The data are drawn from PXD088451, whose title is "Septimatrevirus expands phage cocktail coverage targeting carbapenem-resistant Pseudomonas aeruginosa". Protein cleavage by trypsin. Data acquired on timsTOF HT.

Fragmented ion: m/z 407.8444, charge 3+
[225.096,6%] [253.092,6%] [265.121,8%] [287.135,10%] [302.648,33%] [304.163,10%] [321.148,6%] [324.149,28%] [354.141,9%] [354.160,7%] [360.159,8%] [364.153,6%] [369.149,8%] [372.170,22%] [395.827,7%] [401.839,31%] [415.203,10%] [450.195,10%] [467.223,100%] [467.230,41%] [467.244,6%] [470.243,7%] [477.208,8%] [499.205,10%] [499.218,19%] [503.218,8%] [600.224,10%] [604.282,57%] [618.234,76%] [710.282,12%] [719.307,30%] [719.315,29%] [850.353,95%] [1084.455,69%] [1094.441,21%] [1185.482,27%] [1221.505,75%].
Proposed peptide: HSFMDHYER (firm, 99%)
Precursor error: +6.6 ppm | Share of listed intensity explained: 74% | Backbone bonds with an ion: 7 of 8 | Neutral mass: 1220.511 Da | Residues whose order the peaks leave open: E8-R9
Ion assignments: 225.10 b2, 253.09 int(DH), 287.14 y2-NH3, 302.65 y4++, 304.16 y2, 354.16 b3-H2O, 360.16 y5++, 369.15 b6-H2O++, 372.17 b3, 401.84 parent-H2O+++, 450.20 y3-NH3, 467.22 y3, 499.22 y7++, 600.22 b5-H2O, 604.28 y4, 618.23 b5, 719.31 y5, 850.35 y6, 1084.46 y8, 1221.51 parent